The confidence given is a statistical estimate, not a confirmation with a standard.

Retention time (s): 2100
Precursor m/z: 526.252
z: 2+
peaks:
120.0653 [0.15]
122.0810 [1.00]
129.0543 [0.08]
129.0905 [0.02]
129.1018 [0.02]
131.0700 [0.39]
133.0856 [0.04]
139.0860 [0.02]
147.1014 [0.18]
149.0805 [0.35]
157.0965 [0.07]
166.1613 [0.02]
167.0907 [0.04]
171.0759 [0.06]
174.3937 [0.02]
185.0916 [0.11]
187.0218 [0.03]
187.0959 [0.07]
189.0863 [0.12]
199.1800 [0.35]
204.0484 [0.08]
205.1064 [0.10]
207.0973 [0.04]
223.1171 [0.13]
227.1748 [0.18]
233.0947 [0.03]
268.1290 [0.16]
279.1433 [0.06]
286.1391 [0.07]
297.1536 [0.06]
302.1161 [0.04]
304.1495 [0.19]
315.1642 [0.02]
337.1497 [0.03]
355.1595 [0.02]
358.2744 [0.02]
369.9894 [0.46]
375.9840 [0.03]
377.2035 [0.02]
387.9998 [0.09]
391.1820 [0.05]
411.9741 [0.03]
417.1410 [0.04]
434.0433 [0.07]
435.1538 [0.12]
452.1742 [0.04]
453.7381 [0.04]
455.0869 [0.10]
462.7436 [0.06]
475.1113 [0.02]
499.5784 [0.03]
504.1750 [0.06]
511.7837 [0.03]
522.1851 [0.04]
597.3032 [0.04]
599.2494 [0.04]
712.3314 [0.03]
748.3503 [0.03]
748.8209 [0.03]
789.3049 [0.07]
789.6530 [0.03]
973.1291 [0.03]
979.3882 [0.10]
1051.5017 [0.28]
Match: ILSTMDSPST
Reliability: 99%
Molecular formula: C43H74N10O18S
Matched intensity: 23%
Bonds covered: 5 of 9
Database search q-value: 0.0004
Taxon: Homo sapiens
Order not shown by the fragments: S3-D6
Peaks accounted for:
| m/z | ion |
|---|---|
| 120.07 | y1 |
| 189.09 | y2-H2O |
| 199.18 | a2 |
| 207.10 | y2 |
| 227.17 | b2 |
| 286.14 | y3-H2O |
| 304.15 | y3 |
| 391.18 | y4 |
| 748.35 | b7 |
| 1051.50 | parent |

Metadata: The sample analysed here came from Homo sapiens. Conditions of this sample: strain: primary fibroblasts; material: cells; genotype: doxycycline-inducible PRSS35-BirA-HA; treatment: doxycycline + biotin; dose: 20 ng/ml doxycycline, 50 uM biotin; time: 16 h pre-treatment then 24 h with biotin; extract: streptavidin pull-down of biotinylated proteins. Digestion: trypsin. The instrument was Q Exactive HF.